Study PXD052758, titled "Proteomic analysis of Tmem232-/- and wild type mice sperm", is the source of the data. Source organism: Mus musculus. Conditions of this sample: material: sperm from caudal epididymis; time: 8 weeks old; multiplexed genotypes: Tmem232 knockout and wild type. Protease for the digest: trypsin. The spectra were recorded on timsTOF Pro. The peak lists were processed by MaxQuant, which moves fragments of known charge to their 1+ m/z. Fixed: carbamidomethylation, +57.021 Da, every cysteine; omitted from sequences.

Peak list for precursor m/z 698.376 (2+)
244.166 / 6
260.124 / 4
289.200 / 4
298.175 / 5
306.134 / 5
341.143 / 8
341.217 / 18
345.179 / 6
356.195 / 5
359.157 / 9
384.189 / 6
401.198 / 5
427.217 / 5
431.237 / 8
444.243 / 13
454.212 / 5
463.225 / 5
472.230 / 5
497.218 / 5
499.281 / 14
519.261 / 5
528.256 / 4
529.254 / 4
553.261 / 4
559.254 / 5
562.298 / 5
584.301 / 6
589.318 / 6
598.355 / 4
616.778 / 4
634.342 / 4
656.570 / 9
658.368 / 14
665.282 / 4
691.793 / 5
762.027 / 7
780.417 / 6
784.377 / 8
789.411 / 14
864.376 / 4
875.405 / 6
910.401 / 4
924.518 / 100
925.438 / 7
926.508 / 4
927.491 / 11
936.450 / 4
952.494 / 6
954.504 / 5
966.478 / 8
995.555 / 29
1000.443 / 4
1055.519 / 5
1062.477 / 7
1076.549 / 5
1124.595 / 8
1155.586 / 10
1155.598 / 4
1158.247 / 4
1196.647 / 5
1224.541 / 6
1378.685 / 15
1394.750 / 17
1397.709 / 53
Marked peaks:
244.166 → y2 +PK
341.217 → y3 +P
499.281 → y5 +SA
598.355 → y6 +V
924.518 → y9 +PTQ
995.555 → y10 +A
1124.595 → y11 +E
401.198 → b4
1055.519 → b11
589.318 → y12-H2O++
966.478 → b10-H2O
359.157 → int(SAEA)
584.301 → int(PTQVSA)
Peptide call: LSAEAPTQVSAPPK
Probability correct: 99%
Modified residues: none; Molecular formula: C61H102N16O21; Theoretical neutral mass: 1394.7405 Da; Intensity explained: 37%; Bonds covered: 7 of 13; Order not fixed by the main ion series: L1-A3, P6-Q8, S10-A11, P13-K14